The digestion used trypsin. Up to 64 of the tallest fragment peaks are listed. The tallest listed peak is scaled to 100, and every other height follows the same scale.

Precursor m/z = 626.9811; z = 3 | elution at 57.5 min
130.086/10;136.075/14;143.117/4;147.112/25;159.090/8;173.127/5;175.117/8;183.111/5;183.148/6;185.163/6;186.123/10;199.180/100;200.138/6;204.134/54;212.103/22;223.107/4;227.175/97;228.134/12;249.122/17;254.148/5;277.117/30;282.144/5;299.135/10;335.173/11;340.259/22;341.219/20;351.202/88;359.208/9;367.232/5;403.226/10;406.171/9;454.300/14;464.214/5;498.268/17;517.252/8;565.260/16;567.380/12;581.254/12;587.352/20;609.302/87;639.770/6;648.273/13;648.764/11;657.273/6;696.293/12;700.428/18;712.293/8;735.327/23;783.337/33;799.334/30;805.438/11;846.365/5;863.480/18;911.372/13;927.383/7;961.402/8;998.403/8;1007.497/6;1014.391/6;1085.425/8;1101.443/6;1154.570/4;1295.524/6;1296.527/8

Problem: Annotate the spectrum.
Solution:
m/z 147.112: y1 +K
m/z 335.173: y3 +GM
m/z 464.214: y4 +E
m/z 565.260: y5 +T
m/z 712.293: y6 +M(+15.99)
m/z 799.334: y7 +S
m/z 927.383: y8 +Q
m/z 1101.443: y10 +SS
m/z 227.175: b2 +IL
m/z 340.259: b3 +I
m/z 567.380: b5 +LN
m/z 130.086: y1-17
m/z 735.327: y7-64
m/z 1295.524: y12-17
m/z 648.273: y12-17(2+)
m/z 199.180: a2
m/z 299.135: int. PNS
m/z 454.300: int. LILN
m/z 1296.527: y12-17 iso1

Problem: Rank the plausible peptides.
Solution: ILILNPNSSQSM(+15.99)TEGMK (prob. 0.98)

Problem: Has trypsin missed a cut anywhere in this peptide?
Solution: There are none.